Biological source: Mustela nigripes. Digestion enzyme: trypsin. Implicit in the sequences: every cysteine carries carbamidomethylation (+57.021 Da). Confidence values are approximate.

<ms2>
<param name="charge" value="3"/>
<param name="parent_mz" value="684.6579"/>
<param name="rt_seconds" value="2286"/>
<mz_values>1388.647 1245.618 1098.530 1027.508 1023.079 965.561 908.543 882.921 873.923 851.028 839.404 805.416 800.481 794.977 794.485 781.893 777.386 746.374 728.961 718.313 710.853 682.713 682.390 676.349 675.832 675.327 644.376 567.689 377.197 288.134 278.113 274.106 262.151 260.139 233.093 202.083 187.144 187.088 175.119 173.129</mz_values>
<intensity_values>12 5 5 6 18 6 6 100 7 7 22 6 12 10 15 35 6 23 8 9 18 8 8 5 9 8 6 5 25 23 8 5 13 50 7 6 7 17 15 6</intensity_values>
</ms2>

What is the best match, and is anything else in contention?
  TWSDAAASFAGLRPEDAMR, probability 99%

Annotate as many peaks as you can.
* 175.119 = y1
* 260.139 = a2
* 274.106 = int(SDA)
* 288.134 = b2
* 377.197 = y3
* 710.853 = y13++
* 718.313 = y6
* 746.374 = y14++
* 781.893 = y15++
* 839.404 = y16++
* 882.921 = y17++
* 1027.508 = y9-NH3
* 1098.530 = y10-NH3
* 1245.618 = y11-NH3

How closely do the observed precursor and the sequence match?
Taking 684.6583 as the calculated m/z, the error equals -0.6 ppm.

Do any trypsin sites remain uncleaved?
Missed sites: 0.

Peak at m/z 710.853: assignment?
It is y13++ at m/z 710.853: the last 13 residues (ASFAGLRPEDAMR), charge 2+.

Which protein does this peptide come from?
L-amino-acid oxidase (IL4I1, A0A8U0T237, Mustela putorius), residues 407 to 425 (not unique: other genes encoding it, 1).